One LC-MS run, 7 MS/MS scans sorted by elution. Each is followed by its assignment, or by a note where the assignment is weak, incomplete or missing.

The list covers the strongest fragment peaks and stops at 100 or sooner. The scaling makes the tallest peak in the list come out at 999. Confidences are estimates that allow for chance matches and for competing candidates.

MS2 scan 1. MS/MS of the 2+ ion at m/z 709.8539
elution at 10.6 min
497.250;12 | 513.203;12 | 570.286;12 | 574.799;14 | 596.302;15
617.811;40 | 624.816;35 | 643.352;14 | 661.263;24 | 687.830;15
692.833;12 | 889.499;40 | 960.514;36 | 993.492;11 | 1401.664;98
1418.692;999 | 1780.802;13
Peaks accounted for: y5 (643.352), y7 +FV (889.499), y8 +A (960.514), b6-NH3 (513.203)
Peptide: GNTGEAFVERPNK, probability 0.80 / something unlisted, probability 0.20

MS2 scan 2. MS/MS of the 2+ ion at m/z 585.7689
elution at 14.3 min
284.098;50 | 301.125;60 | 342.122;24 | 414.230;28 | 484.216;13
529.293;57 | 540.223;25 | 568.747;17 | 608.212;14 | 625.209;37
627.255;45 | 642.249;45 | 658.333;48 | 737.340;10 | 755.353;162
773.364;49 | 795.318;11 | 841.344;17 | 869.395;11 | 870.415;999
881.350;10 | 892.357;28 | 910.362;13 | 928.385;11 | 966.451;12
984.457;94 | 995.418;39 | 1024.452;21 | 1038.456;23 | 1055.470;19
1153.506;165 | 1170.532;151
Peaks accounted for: y5 (529.293), y6 +E (658.333), y7 +D (773.364), y8 +P (870.415), y9 +N (984.457), b2 +WN (301.125), b5 +PDE (642.249), b9 (1055.470), y4-H2O (414.230), y7-H2O (755.353), y9-H2O (966.451), y9-NH3^2+ (484.216), b2-NH3 (284.098), b8-NH3 (910.362), b9-NH3 (1038.456), p (1170.532), int PDEPT (540.223), int PDEPTS (627.255)
Peptide: WNPDEPTSKP, probability 0.99
Matched intensity: 82%; Protein: Succinate dehydrogenase [ubiquinone] iron-sulfur subunit, mitochondrial (PDIGIT_LOCUS14779, A0A9W4USW5); Residues: 84-93; Residues the ladder does not order: P6-K9

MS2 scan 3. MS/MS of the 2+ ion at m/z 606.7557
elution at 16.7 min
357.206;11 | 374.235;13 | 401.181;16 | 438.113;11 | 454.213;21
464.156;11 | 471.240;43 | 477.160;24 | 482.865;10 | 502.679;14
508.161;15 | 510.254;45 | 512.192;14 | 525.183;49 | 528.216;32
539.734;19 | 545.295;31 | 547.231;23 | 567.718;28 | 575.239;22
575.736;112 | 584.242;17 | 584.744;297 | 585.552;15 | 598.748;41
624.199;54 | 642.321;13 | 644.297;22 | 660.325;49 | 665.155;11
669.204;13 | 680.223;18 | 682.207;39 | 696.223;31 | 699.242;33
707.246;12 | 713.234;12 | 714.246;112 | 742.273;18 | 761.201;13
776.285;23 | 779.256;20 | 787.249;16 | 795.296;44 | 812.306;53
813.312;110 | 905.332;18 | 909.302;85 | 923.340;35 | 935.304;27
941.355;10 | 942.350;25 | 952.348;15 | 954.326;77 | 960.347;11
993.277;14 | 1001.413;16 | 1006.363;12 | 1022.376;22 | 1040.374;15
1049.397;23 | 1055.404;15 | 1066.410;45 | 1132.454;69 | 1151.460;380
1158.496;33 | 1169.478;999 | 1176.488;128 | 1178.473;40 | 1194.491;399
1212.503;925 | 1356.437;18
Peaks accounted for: y3 +NLK (374.235), y5 +GN (545.295), y6 +D(fe) (713.234), y7 +V (812.306), y8 +E (941.355), b10 (1066.410), y3-NH3 (357.206), y6-NH3 (696.223), y7-NH3 (795.296), y8-H2O (923.340), b9-H2O (935.304), p (1212.503)
Peptide: GTIEVDGNNLK with an iron(III) ion in place of three protons (+52.911 Da) (unlocalised), probability 0.40 / something unlisted, probability 0.60

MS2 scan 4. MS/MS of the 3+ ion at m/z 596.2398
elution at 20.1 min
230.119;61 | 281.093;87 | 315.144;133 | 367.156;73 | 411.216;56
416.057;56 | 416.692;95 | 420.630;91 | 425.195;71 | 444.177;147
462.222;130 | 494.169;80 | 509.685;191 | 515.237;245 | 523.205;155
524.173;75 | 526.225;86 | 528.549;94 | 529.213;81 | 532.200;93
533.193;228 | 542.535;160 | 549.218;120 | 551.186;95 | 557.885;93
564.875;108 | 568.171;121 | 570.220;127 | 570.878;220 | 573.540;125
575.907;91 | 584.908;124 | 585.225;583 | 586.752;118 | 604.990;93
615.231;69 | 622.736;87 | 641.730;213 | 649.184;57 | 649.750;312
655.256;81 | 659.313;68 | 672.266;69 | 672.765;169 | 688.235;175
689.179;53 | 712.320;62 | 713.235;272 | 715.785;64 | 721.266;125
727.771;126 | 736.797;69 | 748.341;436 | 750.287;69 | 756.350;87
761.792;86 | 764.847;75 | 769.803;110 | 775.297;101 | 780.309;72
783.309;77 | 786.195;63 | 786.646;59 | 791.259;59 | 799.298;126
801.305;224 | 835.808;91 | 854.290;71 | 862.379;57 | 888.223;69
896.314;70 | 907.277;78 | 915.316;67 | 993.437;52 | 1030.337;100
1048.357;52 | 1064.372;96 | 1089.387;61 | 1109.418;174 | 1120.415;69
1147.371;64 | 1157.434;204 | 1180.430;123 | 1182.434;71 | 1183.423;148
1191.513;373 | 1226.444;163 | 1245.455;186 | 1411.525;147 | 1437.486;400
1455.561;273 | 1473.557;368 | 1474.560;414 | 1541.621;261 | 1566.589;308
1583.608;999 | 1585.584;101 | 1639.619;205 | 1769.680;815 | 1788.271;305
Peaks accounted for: y4 (462.222), y7 +SQA (748.341), y8^2+ +T (425.195), y12^2+ (622.736), y13^2+ +V (672.266), y14^2+ +E (736.797), b2 +WQ (315.144), y5-H2O (515.237), y8-NH3^2+ (416.692), y12-H2O (1226.444), y14-NH3 (1455.561), y14-H2O^2+ (727.771), y15-NH3 (1583.608), b4-NH3 (526.225)
Peptide: WQEVVDAGTSQADAEK, carrying an iron(III) ion in place of three protons (+52.911 Da) at an undetermined site, probability 0.35 / something unlisted, probability 0.65

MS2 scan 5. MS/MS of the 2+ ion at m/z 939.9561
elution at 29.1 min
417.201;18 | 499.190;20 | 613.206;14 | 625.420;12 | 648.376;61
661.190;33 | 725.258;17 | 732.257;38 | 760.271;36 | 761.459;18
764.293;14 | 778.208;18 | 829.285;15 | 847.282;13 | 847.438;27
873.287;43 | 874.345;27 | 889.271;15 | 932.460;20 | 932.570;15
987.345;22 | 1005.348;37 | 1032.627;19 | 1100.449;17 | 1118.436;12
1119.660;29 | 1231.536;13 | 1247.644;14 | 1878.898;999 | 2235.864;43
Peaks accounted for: y6 (648.376), y7 +L (761.459), y10 +TGI (1032.627), y11 +S (1119.660), b6 (661.190), b7 +V (760.271), b8 +S (847.282), b10 +TG (1005.348), b11 +I (1118.436), b12 +L (1231.536), b8-H2O (829.285), b10-H2O (987.345), b11-H2O (1100.449), a7 (732.257), p (1878.898)
Peptide: GEDDEDVSTGILPIKPGH, probability 0.90
Matched intensity: 81%; Protein: Alpha-mannosidase (PDIGIT_LOCUS5178, A0A9W4UB66); Residues: 1015-1032; Residues the ladder does not order: G1-D6, T9-G10, P13-H18

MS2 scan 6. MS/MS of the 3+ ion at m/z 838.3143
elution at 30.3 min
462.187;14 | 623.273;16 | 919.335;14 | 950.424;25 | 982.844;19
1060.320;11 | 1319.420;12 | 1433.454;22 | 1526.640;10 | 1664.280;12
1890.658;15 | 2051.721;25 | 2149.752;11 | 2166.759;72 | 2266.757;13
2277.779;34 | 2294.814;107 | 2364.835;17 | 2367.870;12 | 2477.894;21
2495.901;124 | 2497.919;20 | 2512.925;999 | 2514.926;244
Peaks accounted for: y5 (623.273), y8 +NNV (950.424), y17^2+ (982.844), y18 +S (2051.721), y20 +QD (2294.814), b4 (462.187), b17 (1890.658), b19 +EF (2166.759), y20-NH3 (2277.779), b19-NH3 (2149.752)
Peptide: FAQDSEADAAMQNMNNVEFDGR + an iron(III) ion in place of three protons (+52.911 Da) (site open), probability 0.40 / something unlisted, probability 0.60

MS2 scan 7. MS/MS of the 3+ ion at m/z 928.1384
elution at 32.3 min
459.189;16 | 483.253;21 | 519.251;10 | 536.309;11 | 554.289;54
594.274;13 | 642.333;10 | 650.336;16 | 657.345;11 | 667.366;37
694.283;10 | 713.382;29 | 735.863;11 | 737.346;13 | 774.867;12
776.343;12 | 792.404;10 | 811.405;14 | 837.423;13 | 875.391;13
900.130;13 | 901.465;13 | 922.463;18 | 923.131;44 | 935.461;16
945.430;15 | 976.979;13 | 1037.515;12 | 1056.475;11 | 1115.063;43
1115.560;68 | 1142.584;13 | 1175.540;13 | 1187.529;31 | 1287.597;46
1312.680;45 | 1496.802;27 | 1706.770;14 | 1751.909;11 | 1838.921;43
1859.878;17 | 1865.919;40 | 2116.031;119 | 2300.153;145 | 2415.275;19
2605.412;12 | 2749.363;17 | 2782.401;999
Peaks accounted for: y6 (642.333), y9 +DTS (945.430), y11 +NQ (1187.529), y11^2+ (594.274), y14^2+ +LAV (735.863), y15^2+ +I (792.404), y17 +PA (1751.909), y18 +N (1865.919), y19^2+ +S (976.979), y20 +Y (2116.031), y21^2+ +I (1115.063), y22 +A (2300.153), b5 (483.253), b6 +A (554.289), b7 +I (667.366), b13 (1312.680), b15 +LA (1496.802), y10-NH3 (1056.475), p-NH3^3+ (922.463), p (2782.401), y21^2+ 13C (1115.560)
Peptide: SPANLAIYSNPAILAVNQDTSTSAAHR, probability 0.90
Matched intensity: 79%; Protein: Alpha-galactosidase (PDIGIT_LOCUS11921, A0A9W4UPK4); Residues: 303-329; Residues the ladder does not order: S1-L5, P11-A12, L14-A15, N17-Q18, D19-S21, T22-R27

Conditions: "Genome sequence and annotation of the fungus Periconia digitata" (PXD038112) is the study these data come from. Organism: Periconia digitata. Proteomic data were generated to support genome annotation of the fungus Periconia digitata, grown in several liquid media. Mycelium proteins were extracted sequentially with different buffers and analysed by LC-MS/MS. The sample was digested using trypsin. Analysis was carried out on timsTOF Pro.